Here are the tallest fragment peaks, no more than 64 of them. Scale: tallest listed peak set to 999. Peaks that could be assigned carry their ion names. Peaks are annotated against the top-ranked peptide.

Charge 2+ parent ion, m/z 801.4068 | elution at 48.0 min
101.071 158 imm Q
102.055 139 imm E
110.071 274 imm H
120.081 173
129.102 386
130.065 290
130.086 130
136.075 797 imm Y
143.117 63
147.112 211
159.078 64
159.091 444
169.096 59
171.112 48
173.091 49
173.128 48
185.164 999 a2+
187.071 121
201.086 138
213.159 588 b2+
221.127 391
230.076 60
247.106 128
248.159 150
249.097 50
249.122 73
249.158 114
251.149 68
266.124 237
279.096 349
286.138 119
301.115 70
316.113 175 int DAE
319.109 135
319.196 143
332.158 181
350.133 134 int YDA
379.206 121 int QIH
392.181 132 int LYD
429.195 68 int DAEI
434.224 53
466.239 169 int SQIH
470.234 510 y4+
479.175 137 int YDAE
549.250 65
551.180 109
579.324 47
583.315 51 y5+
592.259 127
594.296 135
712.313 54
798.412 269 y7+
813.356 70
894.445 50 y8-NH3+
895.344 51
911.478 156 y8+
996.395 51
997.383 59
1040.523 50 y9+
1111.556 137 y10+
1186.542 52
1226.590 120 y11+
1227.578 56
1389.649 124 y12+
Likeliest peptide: VLYDAEISQIHQSV (0.99)
Modifications: none
Formula: C71H112N18O24
Monoisotopic mass: 1600.8097 Da
From protein: Keratin, type II cytoskeletal 2 epidermal (KRT2, P35908)
Neutral mass: 1600.799 Da
Cleavage: one end was not made by the enzyme
Order not fixed by the main ion series: V1-L2, S8-Q9, H11-V14

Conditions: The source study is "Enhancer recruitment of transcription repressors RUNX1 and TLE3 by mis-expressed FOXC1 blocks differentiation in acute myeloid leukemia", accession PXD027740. This sample is of Homo sapiens origin. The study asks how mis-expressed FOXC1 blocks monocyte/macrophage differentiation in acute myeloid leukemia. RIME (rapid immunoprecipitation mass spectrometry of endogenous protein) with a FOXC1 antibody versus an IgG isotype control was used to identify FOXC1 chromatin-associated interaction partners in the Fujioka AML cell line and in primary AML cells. Sample conditions: strain: Fujioka; material: cultured cells, crosslinked nuclear lysate; clinical group: acute myeloid leukemia; treatment: IgG isotype control pull-down; extract: RIME immunoprecipitate. The peptides result from digestion with trypsin. The instrument was Q Exactive, and the fragmentation method was HCD.